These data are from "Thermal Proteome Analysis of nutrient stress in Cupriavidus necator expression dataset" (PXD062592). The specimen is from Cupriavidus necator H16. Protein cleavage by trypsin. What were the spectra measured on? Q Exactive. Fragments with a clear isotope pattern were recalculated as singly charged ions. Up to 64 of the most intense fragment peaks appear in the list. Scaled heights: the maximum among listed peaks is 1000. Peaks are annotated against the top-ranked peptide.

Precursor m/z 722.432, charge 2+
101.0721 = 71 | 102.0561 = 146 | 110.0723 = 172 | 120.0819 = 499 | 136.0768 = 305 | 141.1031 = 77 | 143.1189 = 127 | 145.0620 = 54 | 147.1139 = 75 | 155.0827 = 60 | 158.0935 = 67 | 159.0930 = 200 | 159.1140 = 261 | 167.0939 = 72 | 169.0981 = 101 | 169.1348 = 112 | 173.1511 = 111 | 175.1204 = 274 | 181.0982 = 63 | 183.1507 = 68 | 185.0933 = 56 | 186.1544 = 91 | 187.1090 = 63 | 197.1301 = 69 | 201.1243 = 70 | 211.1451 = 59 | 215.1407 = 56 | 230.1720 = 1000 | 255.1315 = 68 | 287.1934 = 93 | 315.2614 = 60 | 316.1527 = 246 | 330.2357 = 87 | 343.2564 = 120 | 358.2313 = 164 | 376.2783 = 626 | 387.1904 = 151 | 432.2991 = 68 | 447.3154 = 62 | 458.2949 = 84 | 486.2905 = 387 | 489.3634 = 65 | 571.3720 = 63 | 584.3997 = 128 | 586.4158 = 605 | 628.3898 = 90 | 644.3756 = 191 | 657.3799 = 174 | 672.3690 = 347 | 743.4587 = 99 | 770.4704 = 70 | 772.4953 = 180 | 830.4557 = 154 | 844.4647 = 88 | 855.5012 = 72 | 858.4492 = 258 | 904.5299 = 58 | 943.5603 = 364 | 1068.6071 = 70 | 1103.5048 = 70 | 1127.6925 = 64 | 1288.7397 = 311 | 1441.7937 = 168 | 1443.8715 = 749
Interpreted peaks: 376.2783 (y1 +K(+229.16)), 489.3634 (y2 +L), 586.4158 (y3 +P), 772.4953 (y4 +W), 287.1934 (b1 +(+229.16)-G), 358.2313 (b2 +A), 486.2905 (b3 +Q), 672.3690 (b4 +W), 858.4492 (b5 +W), 330.2357 (a2), 458.2949 (a3), 644.3756 (a4), 830.4557 (a5), 101.0721 (immonium Q), 159.0930 (immonium W), 230.1720 (intact tag)
Possible sequences: {"(+229.16)-GAQWWPLK(+229.16)": 0.99}
Modified residues: a TMT 6/10/11-plex tag on the N-terminus and a TMT 6/10/11-plex tag on K8 | Intensity explained: 41% | Cleavages seen: 7 of 7 | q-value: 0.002 | Residues whose order the peaks leave open: none